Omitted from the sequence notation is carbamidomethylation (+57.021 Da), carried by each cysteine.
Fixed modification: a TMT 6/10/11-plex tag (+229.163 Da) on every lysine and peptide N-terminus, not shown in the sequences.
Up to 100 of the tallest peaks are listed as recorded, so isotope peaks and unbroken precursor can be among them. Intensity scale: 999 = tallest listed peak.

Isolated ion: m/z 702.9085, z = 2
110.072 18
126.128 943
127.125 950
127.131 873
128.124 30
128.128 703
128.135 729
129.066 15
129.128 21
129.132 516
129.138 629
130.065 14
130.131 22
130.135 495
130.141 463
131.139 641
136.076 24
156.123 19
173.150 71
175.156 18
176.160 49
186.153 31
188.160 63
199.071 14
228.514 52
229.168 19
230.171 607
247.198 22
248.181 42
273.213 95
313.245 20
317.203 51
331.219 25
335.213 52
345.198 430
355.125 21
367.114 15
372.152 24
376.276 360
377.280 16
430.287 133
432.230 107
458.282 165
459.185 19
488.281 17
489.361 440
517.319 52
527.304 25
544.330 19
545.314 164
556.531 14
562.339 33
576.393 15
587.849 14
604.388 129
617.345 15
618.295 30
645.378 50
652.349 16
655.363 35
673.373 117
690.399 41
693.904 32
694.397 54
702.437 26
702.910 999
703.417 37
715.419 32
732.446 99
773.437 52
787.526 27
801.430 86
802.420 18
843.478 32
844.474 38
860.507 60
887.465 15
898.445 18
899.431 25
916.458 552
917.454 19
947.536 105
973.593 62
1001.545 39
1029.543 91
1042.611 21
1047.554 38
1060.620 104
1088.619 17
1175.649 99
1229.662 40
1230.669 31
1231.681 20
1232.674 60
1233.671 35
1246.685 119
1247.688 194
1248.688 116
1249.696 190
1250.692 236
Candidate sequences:
- DLSQQDIK: very high
Error: -0.1 ppm | Matched intensity: 84% | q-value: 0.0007 | Observed mass: 1403.802 Da | Peptide ends: one end was not made by the enzyme | Stretches of unproven order: none
Identified fragments:
mz,ion
376.276,y1
489.361,y2
604.388,y3
732.446,y4
860.507,y5
947.536,y6
1060.620,y7
345.198,b1
458.282,b2
545.314,b3
673.373,b4
801.430,b5
916.458,b6
1029.543,b7
715.419,y4-17
843.478,y5-17
1042.611,y7-18
527.304,b3-18
655.363,b4-18
898.445,b6-18
899.431,b6-17
317.203,a1
430.287,a2
517.319,a3
645.378,a4
773.437,a5
1001.545,a7
693.904,p-18^2
694.397,p-17^2
702.910,p^2
372.152,int QQD
459.185,int SQQD
230.171,intact tag
126.128,reporter ion
127.125,reporter ion
127.131,reporter ion
128.124,reporter ion
128.128,reporter ion
128.135,reporter ion
129.128,reporter ion
129.132,reporter ion
129.138,reporter ion
130.131,reporter ion
130.135,reporter ion
130.141,reporter ion
131.139,reporter ion
377.280,y1 M+1
703.417,p^2 M+1
917.454,b6 M+1

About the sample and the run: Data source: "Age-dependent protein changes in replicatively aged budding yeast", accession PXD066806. Species sampled: Saccharomyces cerevisiae. Recorded for this sample: strain: BY4743 (diploid); material: isolated nuclei. The proteins underwent trypsin digestion. Tandem mass spectra were obtained on Q Exactive.